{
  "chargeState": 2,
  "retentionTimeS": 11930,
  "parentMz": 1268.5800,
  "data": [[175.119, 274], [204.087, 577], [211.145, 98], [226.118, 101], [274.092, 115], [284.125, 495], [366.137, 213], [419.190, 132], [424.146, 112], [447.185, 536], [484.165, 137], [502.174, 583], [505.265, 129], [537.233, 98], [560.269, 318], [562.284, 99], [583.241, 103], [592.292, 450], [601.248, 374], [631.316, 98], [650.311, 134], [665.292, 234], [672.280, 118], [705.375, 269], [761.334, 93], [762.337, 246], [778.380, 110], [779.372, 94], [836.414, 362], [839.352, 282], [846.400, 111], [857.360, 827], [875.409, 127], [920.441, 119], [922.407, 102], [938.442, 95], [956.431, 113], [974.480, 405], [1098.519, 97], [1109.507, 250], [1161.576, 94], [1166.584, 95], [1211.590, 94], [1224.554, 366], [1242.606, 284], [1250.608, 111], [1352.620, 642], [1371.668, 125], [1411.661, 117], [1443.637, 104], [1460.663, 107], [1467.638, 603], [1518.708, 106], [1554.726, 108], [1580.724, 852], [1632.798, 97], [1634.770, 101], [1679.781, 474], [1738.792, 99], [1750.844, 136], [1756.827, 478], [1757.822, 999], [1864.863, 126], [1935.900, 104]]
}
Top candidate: (ac)-AEGSDVANAVLDGADC(cam)IMLSGETAK
Confidence: 0.99
PTMs: acetylation on the N-terminus and carbamidomethylation on C16
Calculated monoisotopic mass: 2535.1469 Da
Precursor error: -0.6 ppm
Protein match: Pyruvate kinase PKM (PKM, P14618)
Location: 343-367
Organism: Homo sapiens
Observed mass: 2535.145 Da
Order not shown by the fragments: A1-D5, G13-A14, D15-I17, G21-K25
Fragment ions: 484.165 is b5-H2O | 502.174 is b5 | 505.265 is y5 | 583.241 is b6-H2O | 592.292 is y6 | 601.248 is b6 | 672.280 is b7 | 705.375 is y7 | 836.414 is y8 | 839.352 is b9-H2O | 857.360 is b9 | 956.431 is b10 | 1224.554 is y11 | 1352.620 is y13 | 1467.638 is y14 | 1580.724 is y15 | 1679.781 is y16 | 1750.844 is y17 | 1864.863 is y18 | 1935.900 is y19

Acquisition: The analysed material came from Homo sapiens. The sample: strain: OVISE; material: cultured cells; genotype: ARID1A mutant with tet-inducible wild-type ARID1A; treatment: doxycycline (ARID1A induction); dose: 1 µg/ml; time: 96 h; medium: RPMI 1640 with 10% fetal calf serum. Peptides were generated by digestion with trypsin. Which fragmentation method? HCD.